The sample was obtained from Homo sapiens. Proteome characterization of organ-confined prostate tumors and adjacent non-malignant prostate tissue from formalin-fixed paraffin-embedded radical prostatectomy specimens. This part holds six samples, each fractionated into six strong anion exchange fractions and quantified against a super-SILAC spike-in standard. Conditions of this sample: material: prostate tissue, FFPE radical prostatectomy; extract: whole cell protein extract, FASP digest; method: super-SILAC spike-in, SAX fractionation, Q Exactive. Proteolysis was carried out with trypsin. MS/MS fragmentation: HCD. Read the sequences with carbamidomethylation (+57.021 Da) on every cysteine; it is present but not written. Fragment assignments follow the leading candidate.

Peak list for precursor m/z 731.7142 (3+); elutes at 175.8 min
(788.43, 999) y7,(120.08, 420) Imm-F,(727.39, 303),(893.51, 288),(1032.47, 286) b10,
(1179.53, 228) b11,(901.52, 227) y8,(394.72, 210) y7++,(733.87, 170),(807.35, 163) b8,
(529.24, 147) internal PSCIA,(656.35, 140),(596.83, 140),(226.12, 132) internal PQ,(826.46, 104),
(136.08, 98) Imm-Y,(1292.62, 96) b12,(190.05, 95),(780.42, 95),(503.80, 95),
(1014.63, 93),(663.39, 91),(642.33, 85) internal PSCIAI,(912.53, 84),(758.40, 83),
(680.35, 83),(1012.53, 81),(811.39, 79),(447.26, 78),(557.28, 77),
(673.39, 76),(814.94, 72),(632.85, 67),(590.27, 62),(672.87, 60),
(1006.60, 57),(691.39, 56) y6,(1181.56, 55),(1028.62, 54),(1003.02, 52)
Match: LGYAGN[Deamidated]TEPQFIIPSCIAIK 0.90
Modifications: deamidation on N6; Molecular formula: C100H157N23O30S; Theoretical neutral mass: 2192.1187 Da; Error: +0.9 ppm; Stretches of unproven order: L1-E8, P9-Q10, S15-K20